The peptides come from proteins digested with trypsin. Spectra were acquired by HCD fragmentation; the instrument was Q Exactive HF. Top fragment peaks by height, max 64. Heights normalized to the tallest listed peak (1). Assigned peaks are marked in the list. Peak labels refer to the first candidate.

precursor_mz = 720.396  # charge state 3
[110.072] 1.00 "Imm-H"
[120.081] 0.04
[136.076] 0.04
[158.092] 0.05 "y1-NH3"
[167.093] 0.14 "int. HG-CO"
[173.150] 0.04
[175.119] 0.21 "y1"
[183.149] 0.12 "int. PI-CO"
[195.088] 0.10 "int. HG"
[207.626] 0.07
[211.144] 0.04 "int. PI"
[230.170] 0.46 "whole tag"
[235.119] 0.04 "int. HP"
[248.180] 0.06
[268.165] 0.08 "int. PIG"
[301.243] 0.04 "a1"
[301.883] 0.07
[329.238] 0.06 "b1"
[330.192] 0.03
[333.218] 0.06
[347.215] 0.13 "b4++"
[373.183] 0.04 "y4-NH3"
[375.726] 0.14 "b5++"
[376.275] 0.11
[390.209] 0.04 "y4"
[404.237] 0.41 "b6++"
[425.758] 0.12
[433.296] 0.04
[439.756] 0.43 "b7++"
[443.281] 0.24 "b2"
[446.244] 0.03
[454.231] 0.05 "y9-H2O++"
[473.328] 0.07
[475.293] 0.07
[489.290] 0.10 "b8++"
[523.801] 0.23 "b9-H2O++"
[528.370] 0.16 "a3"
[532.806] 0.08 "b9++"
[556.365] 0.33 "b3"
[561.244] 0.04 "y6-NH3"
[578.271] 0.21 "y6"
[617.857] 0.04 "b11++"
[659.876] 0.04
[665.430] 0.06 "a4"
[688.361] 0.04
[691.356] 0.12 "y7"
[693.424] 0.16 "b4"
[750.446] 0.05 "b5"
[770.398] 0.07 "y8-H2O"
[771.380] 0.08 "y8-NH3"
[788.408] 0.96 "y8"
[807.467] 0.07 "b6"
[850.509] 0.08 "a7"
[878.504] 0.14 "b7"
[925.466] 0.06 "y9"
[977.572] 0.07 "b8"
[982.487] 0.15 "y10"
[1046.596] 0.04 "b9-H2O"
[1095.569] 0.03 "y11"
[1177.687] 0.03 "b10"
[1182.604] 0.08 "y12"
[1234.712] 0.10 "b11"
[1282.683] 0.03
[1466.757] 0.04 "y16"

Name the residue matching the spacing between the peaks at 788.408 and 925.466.
Gap 137.058: histidine (H), residue mass 137.059.

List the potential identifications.
1) (+229.16)-VNIHGGAVSLGHPIGMSGAR (almost certain)